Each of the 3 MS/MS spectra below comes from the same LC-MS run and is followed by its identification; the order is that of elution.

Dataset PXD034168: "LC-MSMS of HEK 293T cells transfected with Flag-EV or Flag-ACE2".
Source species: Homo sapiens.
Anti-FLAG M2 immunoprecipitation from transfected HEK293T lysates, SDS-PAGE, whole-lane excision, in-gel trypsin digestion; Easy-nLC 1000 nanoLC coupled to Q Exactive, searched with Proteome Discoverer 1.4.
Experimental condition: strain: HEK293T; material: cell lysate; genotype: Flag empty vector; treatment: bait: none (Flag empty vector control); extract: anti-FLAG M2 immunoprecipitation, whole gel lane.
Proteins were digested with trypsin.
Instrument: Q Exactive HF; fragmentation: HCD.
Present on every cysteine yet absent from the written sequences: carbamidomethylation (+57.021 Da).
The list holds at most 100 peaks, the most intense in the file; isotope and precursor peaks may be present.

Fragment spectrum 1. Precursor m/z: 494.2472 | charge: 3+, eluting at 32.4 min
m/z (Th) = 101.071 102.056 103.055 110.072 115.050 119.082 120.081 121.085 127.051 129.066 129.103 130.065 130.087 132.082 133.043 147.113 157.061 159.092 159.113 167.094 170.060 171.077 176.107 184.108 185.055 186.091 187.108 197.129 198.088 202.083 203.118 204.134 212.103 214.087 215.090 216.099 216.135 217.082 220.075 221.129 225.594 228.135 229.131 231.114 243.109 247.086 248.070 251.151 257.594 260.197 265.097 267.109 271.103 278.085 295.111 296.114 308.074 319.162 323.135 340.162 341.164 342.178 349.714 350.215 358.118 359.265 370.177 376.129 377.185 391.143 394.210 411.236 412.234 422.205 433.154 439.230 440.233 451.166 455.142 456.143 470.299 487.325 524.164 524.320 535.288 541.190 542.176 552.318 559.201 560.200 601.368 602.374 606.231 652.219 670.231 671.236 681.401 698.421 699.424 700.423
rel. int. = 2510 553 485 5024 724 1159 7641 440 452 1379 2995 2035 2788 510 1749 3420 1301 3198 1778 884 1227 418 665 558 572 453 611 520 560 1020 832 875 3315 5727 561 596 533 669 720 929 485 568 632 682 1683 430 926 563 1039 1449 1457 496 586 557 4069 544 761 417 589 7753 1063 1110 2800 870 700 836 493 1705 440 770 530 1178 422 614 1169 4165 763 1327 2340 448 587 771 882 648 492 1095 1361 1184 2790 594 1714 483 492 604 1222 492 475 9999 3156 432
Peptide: FM(ox)CSQLPNQVLK
Confidence in the match: 0.99
Error: -1.1 ppm
Identified fragments:
ion	m/z
y6+	698.421
int(PNQ)	340.162
immonium F	120.081
int(PNQV)	439.230
b2+	295.111
y1+	147.113
y6+ isotope	699.424
y1-H2O+	129.103
y6++	349.714
y1-NH3+	130.087
immonium Q	101.071
b3+	455.142
immonium C(cam)	133.043
y5+	601.368
int(CSQ)	376.129
y2+	260.197
b4+	542.176
b5+	670.231
int(PNQVL)	552.318
int(NQV)	342.178
int(PNQ) isotope	341.164
b4-H2O+	524.164
y6++ isotope	350.215
y3+	359.265
y4+	487.325
b3-CH4SO+	391.143
int(PNQV) isotope	440.233
int(CSQ-H2O)	358.118
b2-CH4SO+	231.114
b5-H2O+	652.219
y4-NH3+	470.299
b2+ isotope	296.114
b5-CH4SO+	606.231
b5+ isotope	671.236
y5+ isotope	602.374
b3+ isotope	456.143
immonium F isotope	121.085
y6+ 2nd isotope	700.423

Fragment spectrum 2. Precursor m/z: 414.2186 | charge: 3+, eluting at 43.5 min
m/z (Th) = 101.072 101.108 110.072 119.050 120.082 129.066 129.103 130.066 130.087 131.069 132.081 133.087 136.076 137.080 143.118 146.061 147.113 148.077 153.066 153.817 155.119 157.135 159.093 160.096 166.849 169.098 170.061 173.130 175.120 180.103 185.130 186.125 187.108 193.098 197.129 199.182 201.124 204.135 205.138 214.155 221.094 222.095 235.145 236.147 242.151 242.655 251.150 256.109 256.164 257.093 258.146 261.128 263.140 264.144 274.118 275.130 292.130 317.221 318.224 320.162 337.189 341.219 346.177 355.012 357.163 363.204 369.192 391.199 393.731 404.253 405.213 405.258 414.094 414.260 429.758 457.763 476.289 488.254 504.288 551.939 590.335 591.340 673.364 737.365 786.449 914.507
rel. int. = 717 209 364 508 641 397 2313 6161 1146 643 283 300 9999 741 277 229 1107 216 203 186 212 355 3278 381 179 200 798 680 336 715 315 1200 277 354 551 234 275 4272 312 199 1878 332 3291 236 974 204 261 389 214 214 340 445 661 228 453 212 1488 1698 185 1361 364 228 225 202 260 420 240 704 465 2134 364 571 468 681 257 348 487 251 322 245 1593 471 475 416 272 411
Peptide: VYGALM(ox)WSLGK
Confidence in the match: 0.99
Error: +1.4 ppm
Identified fragments:
ion	m/z
immonium Y	136.076
y2+	204.135
a2+	235.145
immonium W	159.093
y1-H2O+	129.103
y4+	404.253
int(YG)	221.094
y3+	317.221
y5+	590.335
int(YGA)	292.130
b3+	320.162
y2-H2O+	186.125
y1-NH3+	130.087
y1+	147.113
int(GAL)	242.151
immonium Y isotope	137.080
int(GA-CO)	101.072
b4+	391.199
int(SL-CO)	173.130
b2+	263.140
y4+ isotope	405.258
a5+	476.289
y5+ isotope	591.340
int(WS)	274.118
int(LM(ox))	261.128
a4+	363.204
y6+	737.365
int(GA)	129.066
int(WS-H2O)	256.109
immonium W isotope	160.096
y6-CH4SO++	337.189
int(YGAL)	405.213
int(AL-CO)	157.135
int(YG-CO)	193.098
int(SLG)	258.146
int(YG) isotope	222.095
b5+	504.288
int(AL)	185.130
y2+ isotope	205.138
y2-NH3+	187.108
int(SL)	201.124
y7-CH4SO+	786.449
y6++	369.192
a2+ isotope	236.147
b2+ isotope	264.144
immonium K	101.108
y3+ isotope	318.224

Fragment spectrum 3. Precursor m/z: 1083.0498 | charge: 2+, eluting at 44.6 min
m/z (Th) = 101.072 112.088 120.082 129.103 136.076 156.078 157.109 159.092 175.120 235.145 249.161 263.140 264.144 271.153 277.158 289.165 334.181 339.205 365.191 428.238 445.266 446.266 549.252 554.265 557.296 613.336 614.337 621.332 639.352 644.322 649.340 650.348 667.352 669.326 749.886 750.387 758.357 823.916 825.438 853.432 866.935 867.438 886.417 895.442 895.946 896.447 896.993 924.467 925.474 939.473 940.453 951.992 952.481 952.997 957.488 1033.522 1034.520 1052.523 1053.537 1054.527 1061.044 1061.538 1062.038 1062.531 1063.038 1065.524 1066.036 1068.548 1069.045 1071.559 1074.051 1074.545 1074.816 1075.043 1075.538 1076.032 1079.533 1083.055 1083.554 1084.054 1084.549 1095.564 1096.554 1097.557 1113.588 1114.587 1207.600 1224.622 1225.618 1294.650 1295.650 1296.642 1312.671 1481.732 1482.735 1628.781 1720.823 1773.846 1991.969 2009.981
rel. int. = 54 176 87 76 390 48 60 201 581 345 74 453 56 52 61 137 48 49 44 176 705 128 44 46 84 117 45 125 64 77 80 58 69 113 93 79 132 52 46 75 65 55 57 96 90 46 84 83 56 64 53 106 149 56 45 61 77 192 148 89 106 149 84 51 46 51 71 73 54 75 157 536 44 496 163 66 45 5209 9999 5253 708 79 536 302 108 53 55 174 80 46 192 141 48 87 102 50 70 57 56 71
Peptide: VYIGSFWAQPLQNTDNRR
Confidence in the match: 0.99
Error: +1.7 ppm
Identified fragments:
ion	m/z
precursor++ isotope	1083.554
precursor++ 2nd isotope	1084.054
precursor++	1083.055
precursor++ 3rd isotope	1084.549
y3+	445.266
y1+	175.120
precursor-NH3++	1074.545
y9-NH3+	1096.554
precursor-NH3++ isotope	1075.043
b2+	263.140
immonium Y	136.076
a2+	235.145
y9-NH3+ isotope	1097.557
immonium W	159.092
b9+	1052.523
y11-NH3+	1295.650
y3-NH3+	428.238
immonium R-NH3	112.088
y10-NH3+	1224.622
precursor-NH3++ 2nd isotope	1075.538
precursor-H2O++	1074.051
y6-NH3+	758.357
y3+ isotope	446.266
y10++	621.332
int(PLQNTD)	669.326
y9+	1113.588
y16++	951.992
y12-NH3+ isotope	1482.735
y15++	895.442
y12++	749.886
y15++ isotope	895.946
y12-NH3+	1481.732
immonium F	120.082
y9++	557.296
b8+	924.467
b6-H2O+	649.340
y10-NH3+ isotope	1225.618
y12++ isotope	750.387
y9-H2O+	1095.564
b9-H2O+	1034.520
y5-NH3+	644.322
b7+	853.432
int(YI-CO)	249.161
b15+	1720.823
b6+	667.352
precursor-NH3++ 3rd isotope	1076.032
y14++	866.935
a6+	639.352
int(YI)	277.158
y17++	1033.522
y1-H2O+	157.109
b6-H2O+ isotope	650.348
y7-NH3+	886.417
b8+ isotope	925.474
b2+ isotope	264.144
y14++ isotope	867.438
immonium Q	101.072
y9+ isotope	1114.587
int(NR)	271.153
y13-NH3+	1628.781
int(QPL)	339.205
y11+	1312.671
int(YIG)	334.181
a7+	825.438
y11-H2O+	1294.650
y15++ 2nd isotope	896.447